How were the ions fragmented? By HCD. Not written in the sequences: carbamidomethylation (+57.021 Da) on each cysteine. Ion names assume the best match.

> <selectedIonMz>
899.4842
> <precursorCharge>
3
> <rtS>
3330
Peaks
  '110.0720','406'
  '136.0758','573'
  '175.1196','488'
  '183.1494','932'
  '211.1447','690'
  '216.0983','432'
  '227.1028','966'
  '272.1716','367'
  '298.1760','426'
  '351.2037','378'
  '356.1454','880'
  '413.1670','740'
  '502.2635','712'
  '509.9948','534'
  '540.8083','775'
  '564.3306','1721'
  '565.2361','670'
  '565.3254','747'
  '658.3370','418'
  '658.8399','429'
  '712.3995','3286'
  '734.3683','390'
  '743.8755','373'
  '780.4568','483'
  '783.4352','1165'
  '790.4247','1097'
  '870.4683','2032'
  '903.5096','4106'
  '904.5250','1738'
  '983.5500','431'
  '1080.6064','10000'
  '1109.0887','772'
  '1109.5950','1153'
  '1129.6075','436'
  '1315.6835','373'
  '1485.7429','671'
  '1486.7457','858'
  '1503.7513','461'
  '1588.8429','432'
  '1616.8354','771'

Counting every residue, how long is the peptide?
The peptide has 24 residues.

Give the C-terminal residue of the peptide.
Arginine, i.e. R.

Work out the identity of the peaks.
175.1196 -> y1, 502.2635 -> y4, 712.3995 -> y6, 783.4352 -> y7, 870.4683 -> y8, 983.5500 -> y9, 1080.6064 -> y10, 540.8083 -> y10^2+, 564.3306 -> b4, 790.4247 -> b6, 903.5096 -> b7, 1129.6075 -> b9, 658.3370 -> b11^2+, 1503.7513 -> b13, 1616.8354 -> b14, 1485.7429 -> b13-18, 1588.8429 -> a14, 183.1494 -> int. LP-28, 211.1447 -> int. LP, 227.1028 -> int. PE, 298.1760 -> int. PLS, 356.1454 -> int. PEE, 413.1670 -> int. PEEG, 658.8399 -> b11^2+ 13C, 1486.7457 -> b13-18 13C

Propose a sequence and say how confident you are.
#1 RFLFPELPEEGSTIPLSAPLPTER [99%]

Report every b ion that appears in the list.
b4, b6, b7, b9, b11, b13 and b14.